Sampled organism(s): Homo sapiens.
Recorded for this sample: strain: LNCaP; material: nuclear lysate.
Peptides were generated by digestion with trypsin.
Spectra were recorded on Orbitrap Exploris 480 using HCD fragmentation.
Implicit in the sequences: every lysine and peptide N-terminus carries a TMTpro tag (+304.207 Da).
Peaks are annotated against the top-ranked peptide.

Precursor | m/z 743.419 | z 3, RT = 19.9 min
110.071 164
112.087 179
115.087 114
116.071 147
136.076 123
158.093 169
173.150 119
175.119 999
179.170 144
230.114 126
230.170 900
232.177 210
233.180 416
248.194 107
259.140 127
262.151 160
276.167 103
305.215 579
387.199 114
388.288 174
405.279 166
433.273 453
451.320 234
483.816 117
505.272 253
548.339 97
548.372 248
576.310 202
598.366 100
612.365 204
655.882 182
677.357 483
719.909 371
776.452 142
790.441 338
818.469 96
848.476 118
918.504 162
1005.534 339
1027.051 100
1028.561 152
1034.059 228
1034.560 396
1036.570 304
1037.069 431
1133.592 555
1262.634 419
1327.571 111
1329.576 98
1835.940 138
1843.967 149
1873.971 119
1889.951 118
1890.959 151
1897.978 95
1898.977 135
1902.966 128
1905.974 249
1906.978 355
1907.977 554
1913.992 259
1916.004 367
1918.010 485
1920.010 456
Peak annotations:
mz,ion
175.119,y1 +R
276.167,y2 +T
505.272,y4 +TQ
576.310,y5 +A
677.357,y6 +T
790.441,y7 +L
918.504,y8 +Q
1005.534,y9 +S
1133.592,y10 +Q
1262.634,y11 +E
433.273,b1 +Q
483.816,b3²⁺ +TK
548.339,b4²⁺ +E
612.365,b5²⁺ +Q
655.882,b6²⁺ +S
719.909,b7²⁺ +Q
776.452,b8²⁺ +L
158.093,y1-NH3
259.140,y2-NH3
387.199,y3-NH3
818.469,b9-NH3²⁺
405.279,a1
112.087,Imm-R-NH3
305.215,intact tag
Candidates, best first:
  QTKEQSQLTATQTR (prob. 0.99)
Elemental formula: C81[13C]14H164N24[15N]4O32; Theoretical neutral mass: 2227.2418 Da; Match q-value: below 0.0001; Protein match: Pre-mRNA-processing-splicing factor 8 (PRPF8, Q6P2Q9); Species: Homo sapiens; Observed mass: 2227.235 Da; Order not shown by the fragments: T2-K3, T11-Q12